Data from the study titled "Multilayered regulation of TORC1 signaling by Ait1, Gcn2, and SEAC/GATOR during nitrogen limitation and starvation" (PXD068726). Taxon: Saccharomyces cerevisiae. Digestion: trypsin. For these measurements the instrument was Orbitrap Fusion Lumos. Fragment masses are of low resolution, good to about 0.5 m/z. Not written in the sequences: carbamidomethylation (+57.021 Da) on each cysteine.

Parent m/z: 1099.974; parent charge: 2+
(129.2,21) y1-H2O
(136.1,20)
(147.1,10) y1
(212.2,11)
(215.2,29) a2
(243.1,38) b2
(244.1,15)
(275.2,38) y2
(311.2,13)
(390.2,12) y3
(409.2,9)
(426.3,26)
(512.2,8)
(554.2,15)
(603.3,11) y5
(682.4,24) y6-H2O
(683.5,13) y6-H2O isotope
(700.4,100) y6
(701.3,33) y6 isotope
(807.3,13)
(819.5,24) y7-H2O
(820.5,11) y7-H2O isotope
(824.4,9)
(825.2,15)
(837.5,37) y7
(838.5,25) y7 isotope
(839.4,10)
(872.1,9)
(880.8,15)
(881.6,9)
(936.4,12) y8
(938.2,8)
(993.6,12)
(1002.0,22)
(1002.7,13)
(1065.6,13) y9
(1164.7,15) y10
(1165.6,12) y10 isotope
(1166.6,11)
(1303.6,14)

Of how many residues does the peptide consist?
Residue count: 18.

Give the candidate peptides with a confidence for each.
1) IELS(ph)DDS(ph)DVEVHPNVDKK (prob. 0.99)

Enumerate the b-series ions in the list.
b2.

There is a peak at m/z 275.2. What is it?
At m/z 275.2: y2, corresponding to the last 2 residues (KK), charge 1+.

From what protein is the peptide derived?
Hsp90 co-chaperone Cdc37 (CDC37, P06101), residues 11 to 28.

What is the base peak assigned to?
m/z 700.4 is identified as y6, representing the last 6 residues (PNVDKK), charge 1+.